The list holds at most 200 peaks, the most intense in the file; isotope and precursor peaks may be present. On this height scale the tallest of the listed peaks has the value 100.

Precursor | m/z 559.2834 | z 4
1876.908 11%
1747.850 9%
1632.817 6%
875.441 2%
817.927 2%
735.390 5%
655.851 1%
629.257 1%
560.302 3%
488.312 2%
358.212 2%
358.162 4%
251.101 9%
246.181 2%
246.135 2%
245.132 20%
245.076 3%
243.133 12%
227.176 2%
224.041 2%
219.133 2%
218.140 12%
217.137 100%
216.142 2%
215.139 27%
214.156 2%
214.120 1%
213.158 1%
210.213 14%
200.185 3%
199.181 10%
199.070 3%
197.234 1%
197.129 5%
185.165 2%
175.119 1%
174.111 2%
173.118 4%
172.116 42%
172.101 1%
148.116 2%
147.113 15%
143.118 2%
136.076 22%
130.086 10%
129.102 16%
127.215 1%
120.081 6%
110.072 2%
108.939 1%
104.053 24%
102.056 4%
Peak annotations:
mz,ion
147.113,y(1) +K
246.181,y(2) +V
488.312,y(4) +EL
735.390,y(13)^2
1747.850,y(15) +DY
1876.908,y(16) +E
245.132,b(2) +MI
358.212,b(3) +I
129.102,y(1)-H2O
130.086,y(1)-NH3
217.137,a(2)
185.165,internal-LV-CO
197.129,internal-VP
199.181,internal-II-CO
213.158,internal-LV
215.139,internal-IE-CO
227.176,internal-II
243.133,internal-IE
245.076,internal-ED
358.162,internal-IED
102.056,Imm-E
104.053,Imm-M
136.076,Imm-Y
148.116,y(1) iso1
200.185,internal-II-CO iso1
216.142,internal-IE-CO iso1
218.140,a(2) iso1
246.135,b(2) iso1
Possible peptides:
#1 MIIEDYGGEVPRDRDELVK (strong)
Modified residues: none; Monoisotopic mass: 2233.1049 Da; Mass error: -0.2 ppm; Matched intensity: 74%; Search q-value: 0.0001; Species: Bacillus subtilis; Order taken from the database: M1-I2, D5-Y6, G7-D15, E16-L17

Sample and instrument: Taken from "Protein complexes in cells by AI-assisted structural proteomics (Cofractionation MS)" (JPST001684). Source organism: Bacillus subtilis subsp. subtilis str. 168. Sample details: strain: 168. The proteins had been digested by trypsin. These spectra were measured on Q Exactive.